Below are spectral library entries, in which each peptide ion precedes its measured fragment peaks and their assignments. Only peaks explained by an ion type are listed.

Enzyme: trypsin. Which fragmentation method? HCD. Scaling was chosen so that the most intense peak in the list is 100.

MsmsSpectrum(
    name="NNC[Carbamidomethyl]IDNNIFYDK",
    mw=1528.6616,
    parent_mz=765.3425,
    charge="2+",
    peak_mz=np.array([212.067, 229.094, 262.140, 343.162, 372.097, 389.124, 572.274, 685.358, 799.401, 913.445, 1028.470, 1141.551, 1301.584]),
    intensity=np.array([44, 55, 47, 22, 20, 38, 100, 20, 16, 24, 86, 50, 31]),
    assignment=["b2-NH3", "b2", "y2", "internal IDN", "b3-NH3", "b3", "y4", "y5", "y6", "y7", "y8", "y9", "y10"]
)
Conf.: 0.99